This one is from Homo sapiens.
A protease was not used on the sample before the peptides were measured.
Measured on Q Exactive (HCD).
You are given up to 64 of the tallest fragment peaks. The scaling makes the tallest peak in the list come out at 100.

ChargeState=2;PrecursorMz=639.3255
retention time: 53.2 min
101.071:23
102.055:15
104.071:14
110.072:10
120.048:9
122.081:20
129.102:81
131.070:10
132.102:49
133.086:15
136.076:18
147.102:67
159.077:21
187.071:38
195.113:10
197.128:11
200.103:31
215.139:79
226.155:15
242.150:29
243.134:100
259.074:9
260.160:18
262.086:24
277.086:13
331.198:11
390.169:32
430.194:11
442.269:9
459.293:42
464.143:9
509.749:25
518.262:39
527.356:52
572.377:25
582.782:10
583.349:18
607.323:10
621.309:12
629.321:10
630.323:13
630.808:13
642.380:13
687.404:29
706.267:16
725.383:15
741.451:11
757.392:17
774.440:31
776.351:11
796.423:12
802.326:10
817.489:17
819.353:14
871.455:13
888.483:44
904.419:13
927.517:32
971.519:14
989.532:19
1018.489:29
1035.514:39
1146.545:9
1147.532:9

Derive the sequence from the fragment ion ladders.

Neutral mass 1276.636 Da (precursor m/z 639.3255, 2+).

From the C-terminus, the y series, with water plus one proton (19.018) as its origin:
y1 132.102: +113.084 = L/I
y2 260.160: +128.058 = Q
y3 331.198: +71.038 = A
y4 459.293: +128.095 = K
y5 572.377: +113.084 = L/I
y6 687.404: +115.027 = D
y7 774.440: +87.036 = S
y8 888.483: +114.043 = N
y9 1035.514: +147.031 = M(+15.99)
From the end of the y ladder to the whole peptide (MH+): 242.13 = a gap consistent with E + L/I, or K + N

b series from the N-terminal end, starting value H+ (1.007):
b2 243.134: +242.127 = a gap consistent with E + L/I, or K + N
b3 390.169: +147.035 = M(+15.99)
b ion 706.267: +316.098 = a gap, not read here
b ion 819.353: +113.086 = L/I
b ion 1018.489: +199.136 = a gap consistent with A + K
b ion 1146.545: +128.056 = Q
Mass difference, last b ion to MH+ minus H2O: 113.09 = L/I

These steps get as far as (242.127 Da)M[Oxidation]NSDLKAQL, leaving the gaps open. I and L are not distinguished.

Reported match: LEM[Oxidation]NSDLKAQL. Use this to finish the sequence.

The gap of 242.127 is LE, calculated 242.127.
Whole peptide: calculated 1276.633 Da, measured 1276.636.

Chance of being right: 99%
Fragment matches:
  101.071 Q immonium
  102.055 E immonium
  132.102 y1
  200.103 internal-AQ
  215.139 a2
  242.150 y2-H2O
  243.134 b2
  259.074 internal-EM[Oxidation]-H2O
  260.160 y2
  262.086 internal-M[Oxidation]N
  277.086 internal-EM[Oxidation]
  331.198 y3
  390.169 b3
  430.194 internal-NSDL
  442.269 y4-NH3
  459.293 y4
  464.143 internal-M[Oxidation]NSD
  509.749 b9++
  518.262 y9++
  572.377 y5
  582.782 y10++
  607.323 prec-CH4SO++
  630.323 prec-H2O++
  630.808 prec-NH3++
  687.404 y6
  706.267 b6
  774.440 y7
  802.326 b7-NH3
  819.353 b7
  871.455 y8-NH3
  888.483 y8
  971.519 y9-CH4SO
  1018.489 b9
  1035.514 y9
  1146.545 b10
  1147.532 y10-NH3